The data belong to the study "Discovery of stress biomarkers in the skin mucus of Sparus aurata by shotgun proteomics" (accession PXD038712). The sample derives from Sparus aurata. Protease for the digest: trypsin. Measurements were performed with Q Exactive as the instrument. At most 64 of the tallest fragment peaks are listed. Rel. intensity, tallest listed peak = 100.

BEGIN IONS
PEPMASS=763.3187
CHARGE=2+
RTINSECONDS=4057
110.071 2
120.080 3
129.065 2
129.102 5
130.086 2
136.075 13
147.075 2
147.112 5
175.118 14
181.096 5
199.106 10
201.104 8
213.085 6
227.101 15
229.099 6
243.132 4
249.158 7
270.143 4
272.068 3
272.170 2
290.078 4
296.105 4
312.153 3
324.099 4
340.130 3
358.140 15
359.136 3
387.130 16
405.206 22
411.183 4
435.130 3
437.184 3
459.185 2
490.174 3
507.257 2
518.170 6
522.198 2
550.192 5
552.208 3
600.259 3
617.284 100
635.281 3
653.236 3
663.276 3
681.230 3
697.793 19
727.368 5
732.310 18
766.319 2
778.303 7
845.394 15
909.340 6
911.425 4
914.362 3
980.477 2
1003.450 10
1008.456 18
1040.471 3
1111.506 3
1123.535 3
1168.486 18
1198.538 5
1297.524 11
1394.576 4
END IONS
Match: MPEC(cam)YLDPDTER - secure, 99%
Error: +0.2 ppm
Explained intensity: 79%
Protein: Desmoplakin b (LOC115591463, A0A671W225)
Protein's organism: Sparus aurata
Neutral mass: 1524.623 Da
Annotation: 136.075 (imm. Y), 175.118 (y1+), 199.106 (int(PE-CO)), 201.104 (a2+), 213.085 (int(DP)), 227.101 (int(PE)), 229.099 (b2+), 272.068 (int(EC(cam)-H2O)), 290.078 (int(EC(cam))), 296.105 (int(C(cam)Y-CO)), 324.099 (int(C(cam)Y)), 340.130 (b3-H2O+), 358.140 (b3+), 387.130 (int(PEC(cam))), 405.206 (y3+), 437.184 (int(C(cam)YL)), 490.174 (a4+), 518.170 (b4+), 550.192 (int(PEC(cam)Y)), 552.208 (int(C(cam)YLD)), 600.259 (y5-NH3+), 617.284 (y5+), 653.236 (a5+), 663.276 (int(PEC(cam)YL)), 681.230 (b5+), 697.793 (y11++), 732.310 (y6+), 778.303 (int(PEC(cam)YLD)), 845.394 (y7+), 909.340 (b7+), 1008.456 (y8+), 1168.486 (y9+), 1297.524 (y10+), 1394.576 (y11+)